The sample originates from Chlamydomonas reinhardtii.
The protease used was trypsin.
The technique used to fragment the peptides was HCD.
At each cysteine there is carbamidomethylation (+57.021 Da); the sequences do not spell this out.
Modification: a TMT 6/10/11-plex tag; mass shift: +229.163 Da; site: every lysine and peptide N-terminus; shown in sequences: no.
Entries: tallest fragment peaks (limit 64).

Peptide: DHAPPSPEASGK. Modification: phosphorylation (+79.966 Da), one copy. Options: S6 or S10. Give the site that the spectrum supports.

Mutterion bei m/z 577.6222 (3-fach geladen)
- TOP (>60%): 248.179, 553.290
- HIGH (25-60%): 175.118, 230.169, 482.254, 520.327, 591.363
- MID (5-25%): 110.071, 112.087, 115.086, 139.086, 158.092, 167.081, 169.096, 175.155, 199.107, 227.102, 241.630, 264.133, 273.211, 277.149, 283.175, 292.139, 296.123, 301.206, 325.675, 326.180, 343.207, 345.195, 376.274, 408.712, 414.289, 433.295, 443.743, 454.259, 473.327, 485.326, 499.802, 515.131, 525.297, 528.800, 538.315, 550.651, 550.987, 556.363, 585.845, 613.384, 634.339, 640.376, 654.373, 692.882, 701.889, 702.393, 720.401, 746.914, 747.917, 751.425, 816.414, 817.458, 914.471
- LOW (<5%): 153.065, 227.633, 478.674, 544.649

S6 is the modified position, so the peptide reads DHAPPS[Phospho]PEASGK. What is seen for y3 at 520.327, y4 at 591.363 and y5 at 720.401 fits S6 and does not fit S10.

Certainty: 99%
Marked peaks:
ion	m/z
imm H	110.071
whole tag	230.169
b2++	241.630
b3++	277.149
b4++	325.675
b1	345.195
y1	376.274
b6-H3PO4++	408.712
y2	433.295
y7-H3PO4++	443.743
a2	454.259
b2	482.254
y3	520.327
a3	525.297
b3	553.290
y4	591.363
y5-H2O	702.393
y5	720.401
b6-H3PO4	816.414
y6	817.458